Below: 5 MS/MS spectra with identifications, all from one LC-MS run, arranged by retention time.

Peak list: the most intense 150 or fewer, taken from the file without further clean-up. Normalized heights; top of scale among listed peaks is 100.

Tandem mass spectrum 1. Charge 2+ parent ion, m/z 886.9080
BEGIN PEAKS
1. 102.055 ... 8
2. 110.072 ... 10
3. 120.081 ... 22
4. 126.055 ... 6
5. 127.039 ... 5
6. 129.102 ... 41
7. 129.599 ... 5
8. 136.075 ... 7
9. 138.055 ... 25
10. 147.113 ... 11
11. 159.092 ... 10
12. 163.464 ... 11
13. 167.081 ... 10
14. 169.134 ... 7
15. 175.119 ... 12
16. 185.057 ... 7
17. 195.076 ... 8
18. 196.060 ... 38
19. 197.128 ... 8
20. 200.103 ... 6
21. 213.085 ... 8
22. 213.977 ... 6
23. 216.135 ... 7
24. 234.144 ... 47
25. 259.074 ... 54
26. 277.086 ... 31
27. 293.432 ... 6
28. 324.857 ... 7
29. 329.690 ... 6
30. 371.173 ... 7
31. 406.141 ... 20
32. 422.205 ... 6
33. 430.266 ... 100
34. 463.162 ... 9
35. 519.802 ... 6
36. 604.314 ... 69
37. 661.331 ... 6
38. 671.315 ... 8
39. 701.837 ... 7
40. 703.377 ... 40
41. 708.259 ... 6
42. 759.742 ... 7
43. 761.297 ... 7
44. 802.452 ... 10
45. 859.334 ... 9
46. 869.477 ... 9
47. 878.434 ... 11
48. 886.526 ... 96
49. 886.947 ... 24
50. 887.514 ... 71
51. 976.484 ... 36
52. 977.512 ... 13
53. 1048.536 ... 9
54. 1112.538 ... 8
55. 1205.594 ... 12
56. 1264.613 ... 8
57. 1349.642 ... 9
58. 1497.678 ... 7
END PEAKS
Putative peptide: EM[+15.9949]FGSGTAC[+71.0371]VVC[+71.0371]PVSK
ID confidence: 0.90
Peak identities: 147.113 y1, 234.144 y2, 430.266 y4, 604.314 y5, 703.377 y6, 802.452 y7, 976.484 y8, 1205.594 y11, 1349.642 y13, 277.086 b2, 129.102 y1-H2O, 216.135 y2-H2O, 213.085 b2-CH4SO, 259.074 b2-H2O, 406.141 b3-H2O, 463.162 b4-H2O, 708.259 b7-H2O, 102.055 a1, 169.134 int. PV-CO, 197.128 int. PV, 371.173 int. VC[+71.0371]P, 120.081 imm(F)

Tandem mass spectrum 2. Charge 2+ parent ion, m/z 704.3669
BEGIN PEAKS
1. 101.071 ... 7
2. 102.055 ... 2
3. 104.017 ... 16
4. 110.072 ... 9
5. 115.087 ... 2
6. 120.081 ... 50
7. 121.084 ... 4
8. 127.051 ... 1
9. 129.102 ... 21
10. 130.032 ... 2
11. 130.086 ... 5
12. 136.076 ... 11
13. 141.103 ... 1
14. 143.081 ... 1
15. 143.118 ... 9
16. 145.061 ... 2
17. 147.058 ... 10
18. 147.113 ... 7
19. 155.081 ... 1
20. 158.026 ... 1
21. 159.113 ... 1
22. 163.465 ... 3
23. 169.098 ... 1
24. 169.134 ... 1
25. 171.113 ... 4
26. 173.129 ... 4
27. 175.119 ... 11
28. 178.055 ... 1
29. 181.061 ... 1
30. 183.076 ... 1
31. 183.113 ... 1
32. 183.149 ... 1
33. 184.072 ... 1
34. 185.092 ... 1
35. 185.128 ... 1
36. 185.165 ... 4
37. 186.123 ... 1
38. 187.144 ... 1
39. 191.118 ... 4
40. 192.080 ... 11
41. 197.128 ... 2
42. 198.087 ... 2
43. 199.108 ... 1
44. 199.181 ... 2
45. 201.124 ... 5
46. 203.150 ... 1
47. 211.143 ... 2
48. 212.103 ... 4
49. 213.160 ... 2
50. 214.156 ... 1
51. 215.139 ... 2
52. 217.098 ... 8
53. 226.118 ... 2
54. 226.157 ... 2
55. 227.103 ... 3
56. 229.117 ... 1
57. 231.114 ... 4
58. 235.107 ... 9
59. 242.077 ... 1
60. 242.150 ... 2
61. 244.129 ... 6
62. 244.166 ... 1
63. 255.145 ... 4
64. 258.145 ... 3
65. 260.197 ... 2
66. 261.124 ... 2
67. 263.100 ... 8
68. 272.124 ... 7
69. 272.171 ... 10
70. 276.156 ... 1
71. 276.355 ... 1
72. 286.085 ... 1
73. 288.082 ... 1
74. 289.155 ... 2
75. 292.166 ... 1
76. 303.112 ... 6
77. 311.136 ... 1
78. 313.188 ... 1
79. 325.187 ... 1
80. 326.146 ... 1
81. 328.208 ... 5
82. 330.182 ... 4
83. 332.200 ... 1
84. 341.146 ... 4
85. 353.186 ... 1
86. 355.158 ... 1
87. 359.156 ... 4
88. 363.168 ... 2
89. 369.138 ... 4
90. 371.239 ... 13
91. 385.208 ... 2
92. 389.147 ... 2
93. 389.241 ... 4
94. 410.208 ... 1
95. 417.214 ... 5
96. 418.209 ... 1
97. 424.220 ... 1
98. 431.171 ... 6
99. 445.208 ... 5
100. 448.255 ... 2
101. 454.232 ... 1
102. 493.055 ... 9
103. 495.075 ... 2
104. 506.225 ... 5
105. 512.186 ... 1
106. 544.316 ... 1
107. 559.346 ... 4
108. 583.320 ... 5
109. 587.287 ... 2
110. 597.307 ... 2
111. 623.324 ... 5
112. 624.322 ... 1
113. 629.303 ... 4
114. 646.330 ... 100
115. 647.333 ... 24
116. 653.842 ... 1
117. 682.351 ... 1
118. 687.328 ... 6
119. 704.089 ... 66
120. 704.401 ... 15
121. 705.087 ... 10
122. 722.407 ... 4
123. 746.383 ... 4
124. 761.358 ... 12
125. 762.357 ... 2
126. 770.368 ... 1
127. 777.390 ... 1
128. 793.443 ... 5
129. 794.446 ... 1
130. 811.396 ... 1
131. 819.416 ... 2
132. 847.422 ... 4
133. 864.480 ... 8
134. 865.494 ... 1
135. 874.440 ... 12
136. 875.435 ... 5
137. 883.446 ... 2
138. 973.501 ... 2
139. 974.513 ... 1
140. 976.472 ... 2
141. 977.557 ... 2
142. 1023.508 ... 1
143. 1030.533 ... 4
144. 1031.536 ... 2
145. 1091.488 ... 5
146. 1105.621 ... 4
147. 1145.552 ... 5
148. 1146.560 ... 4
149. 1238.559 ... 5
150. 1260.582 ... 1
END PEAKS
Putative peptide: C[+71.0371]QQLAAYGILEK
ID confidence: 0.90
From protein: COP9 signalosome complex subunit 4 (COPS4, A7Y521)
Organism: Sus scrofa
Peak identities: 147.113 y1, 276.156 y2, 389.241 y3, 559.346 y5, 722.407 y6, 793.443 y7, 864.480 y8, 977.557 y9, 1105.621 y10, 303.112 b2, 431.171 b3, 129.102 y1-H2O, 130.086 y1-NH3, 258.145 y2-H2O, 544.316 y10-H2O^2, 286.085 b2-NH3, 147.058 a1, 101.071 imm(Q), 102.055 imm(E), 136.076 imm(Y), 794.446 y7+i
Probably mixed in: FDDGVLDPNYPR [z=2] - 175.119 y1, 263.100 b2, 272.171 y2, 646.330 y5, 761.358 y6, 874.440 y7, 1030.533 y9, 1145.552 y10, 1260.582 y11

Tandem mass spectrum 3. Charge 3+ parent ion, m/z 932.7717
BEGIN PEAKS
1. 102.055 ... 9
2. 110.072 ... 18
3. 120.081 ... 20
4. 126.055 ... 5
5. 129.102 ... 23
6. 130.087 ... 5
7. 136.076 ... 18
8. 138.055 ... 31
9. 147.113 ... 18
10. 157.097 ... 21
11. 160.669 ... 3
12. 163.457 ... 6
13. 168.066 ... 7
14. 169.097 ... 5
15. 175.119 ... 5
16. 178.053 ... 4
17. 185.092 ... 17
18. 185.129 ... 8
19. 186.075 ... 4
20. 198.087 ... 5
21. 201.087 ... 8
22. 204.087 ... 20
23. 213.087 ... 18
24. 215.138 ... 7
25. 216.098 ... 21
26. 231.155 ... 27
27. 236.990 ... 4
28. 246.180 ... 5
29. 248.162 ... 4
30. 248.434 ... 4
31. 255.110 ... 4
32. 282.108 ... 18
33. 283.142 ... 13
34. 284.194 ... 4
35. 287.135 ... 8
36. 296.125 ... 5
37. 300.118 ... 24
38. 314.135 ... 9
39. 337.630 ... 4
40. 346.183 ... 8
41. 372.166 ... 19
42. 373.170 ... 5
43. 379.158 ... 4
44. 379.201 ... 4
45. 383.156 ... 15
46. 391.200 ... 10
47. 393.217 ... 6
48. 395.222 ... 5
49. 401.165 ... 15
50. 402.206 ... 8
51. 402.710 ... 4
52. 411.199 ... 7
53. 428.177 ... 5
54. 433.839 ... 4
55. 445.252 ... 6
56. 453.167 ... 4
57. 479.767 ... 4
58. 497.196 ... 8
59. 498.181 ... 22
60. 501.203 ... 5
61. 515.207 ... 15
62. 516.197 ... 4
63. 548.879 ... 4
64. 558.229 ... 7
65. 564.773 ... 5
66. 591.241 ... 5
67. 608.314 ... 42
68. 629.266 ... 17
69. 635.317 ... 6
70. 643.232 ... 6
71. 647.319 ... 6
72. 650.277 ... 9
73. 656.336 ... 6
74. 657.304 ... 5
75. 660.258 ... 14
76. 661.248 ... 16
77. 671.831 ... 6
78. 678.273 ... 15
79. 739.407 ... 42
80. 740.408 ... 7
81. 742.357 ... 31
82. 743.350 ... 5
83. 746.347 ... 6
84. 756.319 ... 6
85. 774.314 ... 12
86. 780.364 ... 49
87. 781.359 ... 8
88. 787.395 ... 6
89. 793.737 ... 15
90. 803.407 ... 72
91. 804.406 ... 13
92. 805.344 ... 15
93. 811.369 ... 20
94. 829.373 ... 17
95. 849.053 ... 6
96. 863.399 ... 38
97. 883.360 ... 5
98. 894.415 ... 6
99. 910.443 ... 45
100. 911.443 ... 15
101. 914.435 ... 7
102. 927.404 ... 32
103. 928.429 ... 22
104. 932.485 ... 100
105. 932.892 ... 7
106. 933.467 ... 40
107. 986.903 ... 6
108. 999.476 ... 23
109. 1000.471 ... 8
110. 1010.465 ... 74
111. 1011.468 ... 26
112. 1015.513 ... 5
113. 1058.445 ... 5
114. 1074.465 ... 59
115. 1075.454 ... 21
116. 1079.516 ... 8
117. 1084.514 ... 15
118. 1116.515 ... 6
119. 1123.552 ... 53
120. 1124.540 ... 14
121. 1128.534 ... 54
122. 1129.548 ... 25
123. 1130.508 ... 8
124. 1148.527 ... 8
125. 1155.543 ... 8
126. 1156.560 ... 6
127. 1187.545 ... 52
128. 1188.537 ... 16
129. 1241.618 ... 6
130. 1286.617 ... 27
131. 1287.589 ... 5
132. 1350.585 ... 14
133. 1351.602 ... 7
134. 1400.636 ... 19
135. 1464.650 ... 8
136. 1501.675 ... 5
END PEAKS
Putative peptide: AYHEQLSVSEITNAC[+71.0371]FEPANQM[+15.9949]VK
ID confidence: 0.90
Peak identities: 147.113 y1, 246.180 y2, 393.217 y3, 635.317 y5, 803.407 y7, 402.206 y7^2, 1079.516 y9, 1084.514 y19^2, 372.166 b3, 501.203 b4, 629.266 b5, 742.357 b6, 829.373 b7, 129.102 y1-H2O, 130.087 y1-NH3, 739.407 y7-CH4SO, 914.435 y8-H2O, 1015.513 y9-CH4SO, 811.369 b7-H2O, 910.443 b8-H2O, 287.135 int. TNA, 411.199 int. PANQ, 558.229 int. YHEQ, 657.304 int. PANQM[+15.9949]V, 102.055 imm(E), 110.072 imm(H), 120.081 imm(F), 136.076 imm(Y), 373.170 b3+i, 402.710 y7^2+i, 740.408 y7-CH4SO+i, 804.406 y7+i, 911.443 b8-H2O+i

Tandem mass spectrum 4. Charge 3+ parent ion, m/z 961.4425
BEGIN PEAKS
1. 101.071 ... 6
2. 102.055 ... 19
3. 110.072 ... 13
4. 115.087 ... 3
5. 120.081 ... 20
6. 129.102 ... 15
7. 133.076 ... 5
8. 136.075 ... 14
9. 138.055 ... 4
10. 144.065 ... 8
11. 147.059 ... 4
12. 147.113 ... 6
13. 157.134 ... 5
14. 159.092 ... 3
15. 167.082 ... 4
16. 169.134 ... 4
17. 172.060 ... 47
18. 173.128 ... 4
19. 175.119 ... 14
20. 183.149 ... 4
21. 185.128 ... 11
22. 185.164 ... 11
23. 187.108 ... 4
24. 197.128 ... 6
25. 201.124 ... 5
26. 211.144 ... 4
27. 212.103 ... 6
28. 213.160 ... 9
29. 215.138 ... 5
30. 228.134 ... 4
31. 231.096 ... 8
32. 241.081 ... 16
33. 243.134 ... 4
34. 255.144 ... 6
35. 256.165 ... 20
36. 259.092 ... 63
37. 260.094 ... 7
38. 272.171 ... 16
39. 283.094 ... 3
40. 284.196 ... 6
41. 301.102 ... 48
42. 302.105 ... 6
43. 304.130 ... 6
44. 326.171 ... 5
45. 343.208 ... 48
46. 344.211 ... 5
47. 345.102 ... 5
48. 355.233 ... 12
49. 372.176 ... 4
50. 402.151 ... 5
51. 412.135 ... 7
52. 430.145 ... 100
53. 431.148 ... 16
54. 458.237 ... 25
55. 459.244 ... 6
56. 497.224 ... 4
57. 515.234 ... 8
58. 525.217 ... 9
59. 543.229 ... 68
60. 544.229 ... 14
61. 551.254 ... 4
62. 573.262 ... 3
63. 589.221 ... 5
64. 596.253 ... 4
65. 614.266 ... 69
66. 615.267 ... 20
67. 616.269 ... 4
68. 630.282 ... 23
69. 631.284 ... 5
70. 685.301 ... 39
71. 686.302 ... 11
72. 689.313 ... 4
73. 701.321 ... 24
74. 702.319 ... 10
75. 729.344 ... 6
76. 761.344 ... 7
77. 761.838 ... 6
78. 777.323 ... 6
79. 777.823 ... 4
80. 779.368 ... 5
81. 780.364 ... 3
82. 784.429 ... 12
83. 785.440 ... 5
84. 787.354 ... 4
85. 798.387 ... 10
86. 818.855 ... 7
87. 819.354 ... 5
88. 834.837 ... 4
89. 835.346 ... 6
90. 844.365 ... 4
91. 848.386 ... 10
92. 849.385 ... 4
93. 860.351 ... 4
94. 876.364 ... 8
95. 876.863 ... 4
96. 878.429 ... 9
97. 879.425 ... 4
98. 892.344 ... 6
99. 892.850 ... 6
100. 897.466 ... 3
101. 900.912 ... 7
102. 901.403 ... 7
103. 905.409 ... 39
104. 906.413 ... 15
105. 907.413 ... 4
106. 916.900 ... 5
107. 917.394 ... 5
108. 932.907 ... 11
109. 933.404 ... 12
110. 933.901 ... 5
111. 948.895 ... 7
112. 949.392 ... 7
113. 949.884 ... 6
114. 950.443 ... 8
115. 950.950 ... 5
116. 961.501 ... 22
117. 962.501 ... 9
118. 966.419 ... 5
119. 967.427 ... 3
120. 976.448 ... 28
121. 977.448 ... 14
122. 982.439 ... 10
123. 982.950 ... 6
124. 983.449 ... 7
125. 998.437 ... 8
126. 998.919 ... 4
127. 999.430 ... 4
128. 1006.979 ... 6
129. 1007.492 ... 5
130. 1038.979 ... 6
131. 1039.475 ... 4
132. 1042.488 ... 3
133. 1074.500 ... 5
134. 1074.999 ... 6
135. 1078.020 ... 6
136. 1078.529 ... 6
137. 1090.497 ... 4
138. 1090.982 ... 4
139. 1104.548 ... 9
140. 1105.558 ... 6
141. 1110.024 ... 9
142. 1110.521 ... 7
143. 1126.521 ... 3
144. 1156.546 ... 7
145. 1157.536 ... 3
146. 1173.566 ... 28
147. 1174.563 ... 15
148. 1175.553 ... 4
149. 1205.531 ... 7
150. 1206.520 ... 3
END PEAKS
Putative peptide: [+42.0106]-MC[+71.0371]ETTALVC[+71.0371]DNGSGLVKAGFAGDDAPR
ID confidence: 0.90
From protein: Actin alpha cardiac muscle 1 (ACTC1, A0A8D0UCY3)
Organism: Sus scrofa
Peak identities: 175.119 y1, 272.171 y2, 343.208 y3, 458.237 y4, 573.262 y5, 630.282 y6, 701.321 y7, 848.386 y8, 905.409 y9, 976.448 y10, 1104.548 y11, 255.144 y2-NH3, 284.196 int. ALV, 102.055 imm(E), 120.081 imm(F), 344.211 y3+i, 459.244 y4+i, 631.284 y6+i, 702.319 y7+i, 849.385 y8+i, 906.413 y9+i, 907.413 y9+2i, 977.448 y10+i, 1105.558 y11+i

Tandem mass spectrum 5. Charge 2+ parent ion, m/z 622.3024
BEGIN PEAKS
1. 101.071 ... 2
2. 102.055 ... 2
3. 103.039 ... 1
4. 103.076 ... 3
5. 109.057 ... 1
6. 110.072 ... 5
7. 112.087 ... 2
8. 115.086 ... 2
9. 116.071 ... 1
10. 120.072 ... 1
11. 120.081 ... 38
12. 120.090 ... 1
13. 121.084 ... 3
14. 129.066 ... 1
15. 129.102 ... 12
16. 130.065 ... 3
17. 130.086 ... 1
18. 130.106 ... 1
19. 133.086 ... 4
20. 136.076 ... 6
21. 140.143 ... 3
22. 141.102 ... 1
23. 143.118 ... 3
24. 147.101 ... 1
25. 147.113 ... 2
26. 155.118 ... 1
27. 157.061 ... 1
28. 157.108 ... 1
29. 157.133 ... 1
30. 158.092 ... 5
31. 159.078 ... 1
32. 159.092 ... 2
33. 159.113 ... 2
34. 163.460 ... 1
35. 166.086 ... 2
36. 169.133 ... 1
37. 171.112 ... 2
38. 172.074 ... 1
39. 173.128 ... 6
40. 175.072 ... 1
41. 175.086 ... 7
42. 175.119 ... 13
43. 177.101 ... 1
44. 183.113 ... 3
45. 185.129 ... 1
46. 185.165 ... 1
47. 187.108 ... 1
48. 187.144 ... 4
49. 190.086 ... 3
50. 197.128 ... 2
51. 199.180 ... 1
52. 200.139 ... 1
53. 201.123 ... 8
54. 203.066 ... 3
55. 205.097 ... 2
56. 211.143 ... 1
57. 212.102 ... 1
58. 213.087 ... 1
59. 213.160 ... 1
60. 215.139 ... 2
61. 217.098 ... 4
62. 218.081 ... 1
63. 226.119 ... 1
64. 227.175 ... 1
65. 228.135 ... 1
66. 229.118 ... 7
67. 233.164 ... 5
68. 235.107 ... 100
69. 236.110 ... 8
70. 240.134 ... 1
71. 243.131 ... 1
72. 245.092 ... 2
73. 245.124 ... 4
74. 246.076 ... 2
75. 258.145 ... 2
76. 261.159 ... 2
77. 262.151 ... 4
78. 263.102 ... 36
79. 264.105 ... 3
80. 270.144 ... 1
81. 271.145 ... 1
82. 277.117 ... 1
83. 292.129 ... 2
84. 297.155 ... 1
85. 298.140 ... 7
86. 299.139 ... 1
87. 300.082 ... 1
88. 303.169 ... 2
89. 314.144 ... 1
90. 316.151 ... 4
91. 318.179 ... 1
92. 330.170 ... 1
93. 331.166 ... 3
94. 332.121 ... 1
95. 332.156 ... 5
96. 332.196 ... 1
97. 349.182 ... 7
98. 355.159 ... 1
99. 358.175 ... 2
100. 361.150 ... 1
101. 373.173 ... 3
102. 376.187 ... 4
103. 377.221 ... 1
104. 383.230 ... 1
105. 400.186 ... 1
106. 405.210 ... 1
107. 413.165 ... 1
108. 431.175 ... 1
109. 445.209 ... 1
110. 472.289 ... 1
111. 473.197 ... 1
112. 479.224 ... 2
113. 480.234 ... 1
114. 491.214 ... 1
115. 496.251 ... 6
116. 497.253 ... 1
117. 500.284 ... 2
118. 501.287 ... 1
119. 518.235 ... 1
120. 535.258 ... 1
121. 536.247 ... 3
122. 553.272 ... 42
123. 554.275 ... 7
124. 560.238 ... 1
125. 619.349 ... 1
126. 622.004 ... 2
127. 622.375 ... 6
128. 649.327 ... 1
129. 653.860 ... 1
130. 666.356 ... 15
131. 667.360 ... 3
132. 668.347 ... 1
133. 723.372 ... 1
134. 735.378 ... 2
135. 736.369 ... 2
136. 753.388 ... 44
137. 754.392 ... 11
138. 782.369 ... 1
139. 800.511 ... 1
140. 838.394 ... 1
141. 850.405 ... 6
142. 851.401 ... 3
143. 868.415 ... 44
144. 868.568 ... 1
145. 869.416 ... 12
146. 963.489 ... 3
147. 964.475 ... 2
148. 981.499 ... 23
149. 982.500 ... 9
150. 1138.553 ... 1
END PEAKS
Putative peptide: DFLDSLGFSSR
ID confidence: 0.99
Mods: none
Theoretical neutral mass: 1242.5881 Da
Cleavages seen: 9 of 10
Peak identities: 175.119 y1, 262.151 y2, 349.182 y3, 496.251 y4, 553.272 y5, 666.356 y6, 753.388 y7, 868.415 y8, 981.499 y9, 263.102 b2, 376.187 b3, 491.214 b4, 157.108 y1-H2O, 158.092 y1-NH3, 245.124 y2-NH3, 332.156 y3-NH3, 479.224 y4-NH3, 535.258 y5-H2O, 536.247 y5-NH3, 649.327 y6-NH3, 735.378 y7-H2O, 736.369 y7-NH3, 850.405 y8-H2O, 963.489 y9-H2O, 964.475 y9-NH3, 245.092 b2-H2O, 358.175 b3-H2O, 560.238 b5-H2O, 235.107 a2, 143.118 int. LG-CO, 157.061 int. SS-H2O, 171.112 int. LG, 173.128 int. SL-CO, 175.072 int. SS, 177.101 int. GF-CO, 183.113 int. SL-H2O, 201.123 int. SL, 203.066 int. DS, 205.097 int. GF, 229.118 int. LD, 233.164 int. FL-CO, 240.134 int. SLG-H2O, 258.145 int. SLG, 261.159 int. FL, 292.129 int. GFS, 298.140 int. LDS-H2O, 316.151 int. LDS, 318.179 int. LGF, 373.173 int. DSLG, 405.210 int. SLGF, 112.087 imm(R-NH3), 120.081 imm(F), 121.084 imm(F)+i, 236.110 a2+i, 264.105 b2+i, 497.253 y4+i, 554.275 y5+i, 667.360 y6+i, 754.392 y7+i, 869.416 y8+i, 982.500 y9+i

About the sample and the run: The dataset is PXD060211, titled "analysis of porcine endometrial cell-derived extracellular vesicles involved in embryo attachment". Species of origin: Sus scrofa domesticus. Recorded for this sample: strain: primary endometrial cells; material: extracellular vesicles from cell culture medium; medium: DMEM without fetal bovine serum. Digestion: trypsin. Mass spectrometer: Q Exactive.